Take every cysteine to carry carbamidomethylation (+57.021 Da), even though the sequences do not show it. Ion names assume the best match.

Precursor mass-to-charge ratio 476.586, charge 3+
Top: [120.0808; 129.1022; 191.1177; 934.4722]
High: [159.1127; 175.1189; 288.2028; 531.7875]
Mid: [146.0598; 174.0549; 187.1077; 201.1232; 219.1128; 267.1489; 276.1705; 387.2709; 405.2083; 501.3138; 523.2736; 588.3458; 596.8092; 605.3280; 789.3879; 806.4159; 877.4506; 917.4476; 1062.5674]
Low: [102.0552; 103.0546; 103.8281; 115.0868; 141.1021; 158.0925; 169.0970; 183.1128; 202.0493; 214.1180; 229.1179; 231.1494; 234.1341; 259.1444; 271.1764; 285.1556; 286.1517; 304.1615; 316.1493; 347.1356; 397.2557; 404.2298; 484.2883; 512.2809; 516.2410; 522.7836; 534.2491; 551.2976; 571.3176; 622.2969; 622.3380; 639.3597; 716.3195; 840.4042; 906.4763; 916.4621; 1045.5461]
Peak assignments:
  120.0808 F immonium
  934.4722 y8
  191.1177 a2
  175.1189 y1
  531.7875 y9^2
  288.2028 y2
  588.3458 y5
  917.4476 y8-NH3
  276.1705 internal FK
  387.2709 y3
  219.1128 b2
  501.3138 y4
  523.2736 y9-NH3^2
  605.3280 y10^2
  789.3879 y6-NH3
  806.4159 y6
  267.1489 b5-H2O^2
  877.4506 y7
  596.8092 y10-NH3^2
  1062.5674 y9
  916.4621 y8-H2O
  271.1764 y2-NH3
  484.2883 y4-NH3
  571.3176 y5-NH3
  158.0925 y1-NH3
  622.3380 b6
  551.2976 b5
  214.1180 internal NV
  404.2298 internal FKGA
  522.7836 y9-H2O^2
  1045.5461 y9-NH3
  840.4042 b7
  347.1356 internal GAW(+31.99)
Likeliest peptide: AFFKGAW(+31.99)SNVLR (prob. 0.90)
Formula: C67H98N18O17; Monoisotopic mass: 1426.7357 Da; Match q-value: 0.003; Order not shown by the fragments: A1-F2

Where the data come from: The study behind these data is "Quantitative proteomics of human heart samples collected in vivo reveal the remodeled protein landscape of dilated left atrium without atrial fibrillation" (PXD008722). Sample organism: Homo sapiens. Recorded for this sample: material: right atrium biopsy; clinical group: mitral valve regurgitation; fraction: 7. Proteolysis: trypsin. The instrument was Q Exactive, and the fragmentation method was HCD.